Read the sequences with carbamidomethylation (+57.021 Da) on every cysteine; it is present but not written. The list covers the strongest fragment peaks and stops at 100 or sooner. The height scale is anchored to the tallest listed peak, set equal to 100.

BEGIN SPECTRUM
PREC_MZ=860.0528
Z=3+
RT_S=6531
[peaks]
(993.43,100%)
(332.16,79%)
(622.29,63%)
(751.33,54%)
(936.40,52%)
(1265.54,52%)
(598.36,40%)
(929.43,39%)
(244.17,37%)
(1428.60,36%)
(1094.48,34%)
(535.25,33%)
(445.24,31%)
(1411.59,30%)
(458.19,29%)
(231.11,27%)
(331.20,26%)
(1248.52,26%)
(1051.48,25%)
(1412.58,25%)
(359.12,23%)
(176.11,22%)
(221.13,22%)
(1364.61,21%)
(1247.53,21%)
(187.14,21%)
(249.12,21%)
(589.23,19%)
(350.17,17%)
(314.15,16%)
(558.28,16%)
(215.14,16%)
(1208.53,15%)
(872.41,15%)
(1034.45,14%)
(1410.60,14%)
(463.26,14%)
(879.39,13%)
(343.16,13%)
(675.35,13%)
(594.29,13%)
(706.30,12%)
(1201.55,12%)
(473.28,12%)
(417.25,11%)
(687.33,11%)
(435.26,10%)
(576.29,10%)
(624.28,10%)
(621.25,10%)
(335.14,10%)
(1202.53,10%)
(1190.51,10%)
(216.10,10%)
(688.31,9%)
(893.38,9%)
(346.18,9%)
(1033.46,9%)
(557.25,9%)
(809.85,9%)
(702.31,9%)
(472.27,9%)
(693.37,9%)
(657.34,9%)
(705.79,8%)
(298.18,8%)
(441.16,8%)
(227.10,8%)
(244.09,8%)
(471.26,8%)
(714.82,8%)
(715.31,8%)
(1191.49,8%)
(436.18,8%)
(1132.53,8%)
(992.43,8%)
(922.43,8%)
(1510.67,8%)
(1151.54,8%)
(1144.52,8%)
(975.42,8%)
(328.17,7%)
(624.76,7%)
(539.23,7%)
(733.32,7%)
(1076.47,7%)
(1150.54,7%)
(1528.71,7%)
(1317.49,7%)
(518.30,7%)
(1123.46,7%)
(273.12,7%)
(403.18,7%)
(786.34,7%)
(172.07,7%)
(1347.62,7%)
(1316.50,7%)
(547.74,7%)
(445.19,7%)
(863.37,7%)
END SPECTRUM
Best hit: FTTIMVDNEVYGNTGGQESGM(ox)SPK
Est. probability: 99%
Mods: oxidation on M21
Molecular formula: C108H168N28O41S2
Bond coverage: 19 of 23
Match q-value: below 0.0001
Protein match: Ferredoxin oxidoreductase beta subunit (forB2, O67230)
Position in protein: 150-173
Precursor neutral mass: 2577.137 Da
Marked peaks: int. GN = 172.07; int. TI-CO = 187.14; int. TI = 215.14; int. NT = 216.10; a2 = 221.13; b2-H2O = 231.11; int. NE = 244.09; y2 = 244.17; b2 = 249.12; int. GNT = 273.12; int. TIM-H2O = 328.17; y3 = 331.20; b3-H2O = 332.16; int. YGN = 335.14; int. NEV = 343.16; int. TIM = 346.18; b3 = 350.17; int. DNE = 359.12; a4 = 435.26; int. YGNT = 436.18; b4-H2O = 445.24; int. VDNE = 458.19; b4 = 463.26; y5-CH4SO = 471.26; y5 = 535.25; y11-NH3^2 = 539.23; y11^2 = 547.74; b5-H2O = 576.29; b5 = 594.29; y6 = 622.29; y13-H2O^2 = 624.28; y13-NH3^2 = 624.76; b6-H2O = 675.35; y7-CH4SO = 687.33; b6 = 693.37; y14-H2O^2 = 705.79; y14-NH3^2 = 706.30; y14^2 = 714.82; y7-H2O = 733.32; y7 = 751.33; y9-CH4SO = 872.41; y8 = 879.39; b8 = 922.43; y10-CH4SO = 929.43; y9 = 936.40; y10-H2O = 975.42; y10 = 993.43; b9-H2O = 1033.46; b9-NH3 = 1034.45; b9 = 1051.48; y11-H2O = 1076.47; y11 = 1094.48; b10-H2O = 1132.53; y12-CH4SO = 1144.52; b10 = 1150.54; b10 isotope = 1151.54; y12-H2O = 1190.51; y12-NH3 = 1191.49; y12 = 1208.53; y13-H2O = 1247.53; y13-NH3 = 1248.52; y13 = 1265.54; y14-CH4SO = 1364.61; y14-H2O = 1410.60; y14-NH3 = 1411.59; y14 = 1428.60

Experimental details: The sample originates from Aquifex aeolicus. The peptides result from digestion with trypsin. Fragment spectra were generated by HCD and measured on Q Exactive.